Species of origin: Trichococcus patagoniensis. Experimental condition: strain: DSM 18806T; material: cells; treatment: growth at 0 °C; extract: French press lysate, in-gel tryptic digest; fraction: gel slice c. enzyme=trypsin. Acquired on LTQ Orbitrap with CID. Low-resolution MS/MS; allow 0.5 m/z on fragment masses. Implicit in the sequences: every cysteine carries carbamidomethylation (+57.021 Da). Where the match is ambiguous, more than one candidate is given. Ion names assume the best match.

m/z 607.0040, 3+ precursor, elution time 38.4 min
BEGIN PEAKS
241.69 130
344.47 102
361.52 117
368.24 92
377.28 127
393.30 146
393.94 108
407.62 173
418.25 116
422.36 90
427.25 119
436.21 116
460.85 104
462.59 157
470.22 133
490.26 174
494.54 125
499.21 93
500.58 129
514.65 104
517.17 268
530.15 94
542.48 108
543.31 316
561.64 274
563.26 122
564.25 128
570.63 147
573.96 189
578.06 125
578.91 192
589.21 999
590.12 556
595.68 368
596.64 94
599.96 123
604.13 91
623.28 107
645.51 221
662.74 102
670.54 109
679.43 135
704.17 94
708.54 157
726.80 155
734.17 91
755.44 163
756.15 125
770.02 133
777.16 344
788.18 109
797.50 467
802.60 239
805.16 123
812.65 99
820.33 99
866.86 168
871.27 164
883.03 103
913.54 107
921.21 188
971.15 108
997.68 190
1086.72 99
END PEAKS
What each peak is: {"y6": 623.28, "y15++": 797.50, "b8": 913.54, "b10++ +GI": 542.48, "b15++": 755.44}
Sequence: KPNQQGLFGIIQGAGYK
Reliability: very likely, 90%
Runners-up: n/a
PTMs: none; Monoisotopic mass: 1817.9788 Da; Intensity explained: 9%; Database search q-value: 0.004; Source protein: Queuine tRNA-ribosyltransferase (tgt, A0A2T5I7Z8); Residues: 193-209; Taxon: Trichococcus patagoniensis; Measured neutral mass: 1817.990 Da; Residues the ladder does not order: K1-P2, N3-F8, G9-I10, Q12-G15, Y16-K17